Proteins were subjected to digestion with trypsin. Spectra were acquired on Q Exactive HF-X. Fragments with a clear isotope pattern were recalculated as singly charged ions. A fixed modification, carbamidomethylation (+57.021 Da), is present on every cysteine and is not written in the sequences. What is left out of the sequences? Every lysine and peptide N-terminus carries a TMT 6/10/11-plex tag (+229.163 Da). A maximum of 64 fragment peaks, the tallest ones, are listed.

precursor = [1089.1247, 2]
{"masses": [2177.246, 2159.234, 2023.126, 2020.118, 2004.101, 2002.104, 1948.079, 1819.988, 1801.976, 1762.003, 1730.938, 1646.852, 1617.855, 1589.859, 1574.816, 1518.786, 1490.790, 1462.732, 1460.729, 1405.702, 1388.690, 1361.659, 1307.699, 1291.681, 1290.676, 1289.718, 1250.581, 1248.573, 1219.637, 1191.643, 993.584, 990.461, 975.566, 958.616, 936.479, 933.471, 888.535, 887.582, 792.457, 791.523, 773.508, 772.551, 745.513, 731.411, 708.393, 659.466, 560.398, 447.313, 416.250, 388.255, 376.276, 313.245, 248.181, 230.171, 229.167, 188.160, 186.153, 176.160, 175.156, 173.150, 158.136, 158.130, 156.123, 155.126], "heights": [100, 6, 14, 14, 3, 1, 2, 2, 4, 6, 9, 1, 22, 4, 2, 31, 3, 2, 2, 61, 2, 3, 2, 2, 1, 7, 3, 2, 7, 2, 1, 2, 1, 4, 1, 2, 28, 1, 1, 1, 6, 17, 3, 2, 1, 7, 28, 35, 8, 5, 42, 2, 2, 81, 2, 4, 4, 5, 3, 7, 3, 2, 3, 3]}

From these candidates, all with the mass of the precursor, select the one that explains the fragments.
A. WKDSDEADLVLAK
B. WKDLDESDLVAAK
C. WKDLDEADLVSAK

Chosen: A (WKDSDEADLVLAK).

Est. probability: 0.99
Annotation: 376.276 = y1, 447.313 = y2, 560.398 = y3, 659.466 = y4, 772.551 = y5, 887.582 = y6, 958.616 = y7, 1289.718 = y10, 1762.003 = y12, 416.250 = b1, 773.508 = b2, 888.535 = b3, 975.566 = b4, 1219.637 = b6, 1290.676 = b7, 1405.702 = b8, 1518.786 = b9, 1617.855 = b10, 1730.938 = b11, 1801.976 = b12, 388.255 = a1, 745.513 = a2, 1191.643 = a6, 1490.790 = a9, 1589.859 = a10, 2177.246 = precursor, 230.171 = whole tag, 1291.681 = b7 isotope